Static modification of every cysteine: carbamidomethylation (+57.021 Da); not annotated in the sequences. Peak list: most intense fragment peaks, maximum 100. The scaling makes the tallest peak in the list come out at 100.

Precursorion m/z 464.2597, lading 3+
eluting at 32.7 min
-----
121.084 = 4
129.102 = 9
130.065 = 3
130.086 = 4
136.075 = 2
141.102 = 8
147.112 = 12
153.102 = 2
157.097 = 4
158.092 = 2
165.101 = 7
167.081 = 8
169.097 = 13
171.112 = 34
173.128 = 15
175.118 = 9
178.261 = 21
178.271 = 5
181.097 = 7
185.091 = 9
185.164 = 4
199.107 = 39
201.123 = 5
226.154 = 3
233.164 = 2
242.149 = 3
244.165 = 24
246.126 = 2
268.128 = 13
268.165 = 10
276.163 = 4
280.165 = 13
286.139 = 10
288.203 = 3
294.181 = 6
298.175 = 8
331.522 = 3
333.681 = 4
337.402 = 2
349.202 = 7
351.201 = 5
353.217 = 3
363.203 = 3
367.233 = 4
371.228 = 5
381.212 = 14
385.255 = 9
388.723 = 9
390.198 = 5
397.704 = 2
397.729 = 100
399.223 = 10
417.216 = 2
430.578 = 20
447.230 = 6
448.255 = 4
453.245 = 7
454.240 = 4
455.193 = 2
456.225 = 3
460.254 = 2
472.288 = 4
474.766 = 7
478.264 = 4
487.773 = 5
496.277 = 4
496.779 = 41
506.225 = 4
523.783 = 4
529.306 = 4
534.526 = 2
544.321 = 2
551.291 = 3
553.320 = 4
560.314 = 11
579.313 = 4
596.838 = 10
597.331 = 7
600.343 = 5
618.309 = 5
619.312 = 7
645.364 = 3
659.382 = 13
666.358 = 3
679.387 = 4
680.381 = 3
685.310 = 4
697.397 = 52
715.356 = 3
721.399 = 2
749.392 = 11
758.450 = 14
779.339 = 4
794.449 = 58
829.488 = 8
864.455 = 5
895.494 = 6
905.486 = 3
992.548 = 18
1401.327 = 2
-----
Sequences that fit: {"TPSLPTPPAREPK": 0.99}
Modified residues: none | Monoisotopic mass: 1389.7616 Da | From protein: Microtubule-associated protein (MAPT, A0A096P681)
Marked peaks: y1-18 (129.102); y1-17 (130.086); internal PA-28 (141.102); y1 (147.112); internal PS-28 (157.097); internal PS-18 (167.081); internal PA (169.097); a2 (171.112); internal SL-28 (173.128); b2-18 (181.097); internal PS (185.091); b2 (199.107); internal SL (201.123); y2-18 (226.154); y2 (244.165); b3-18 (268.128); internal PSL-18 (280.165); b3 (286.139); internal PSL (298.175); y6^2+ (349.202); a4 (371.228); b4-18 (381.212); y7-18^2+ (388.723); y7^2+ (397.729); b4 (399.223); y12^3+ (430.578); y8^2+ (448.255); internal PARE (454.240); b5-18 (478.264); y9-18^2+ (487.773); b5 (496.277); y9^2+ (496.779); y4 (529.306); y10-18^2+ (544.321); internal PPARE (551.291); y10^2+ (553.320); b6-18 (579.313); y11^2+ (596.838); y5 (600.343); y12^2+ (645.364); y6-18 (679.387); y6 (697.397); y7 (794.449); y8 (895.494); y9 (992.548)

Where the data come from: Sample details: organism: Papio (baboon). Peptides were generated by digestion with trypsin. Acquisition details: instrument Orbitrap Fusion Lumos, fragmentation HCD.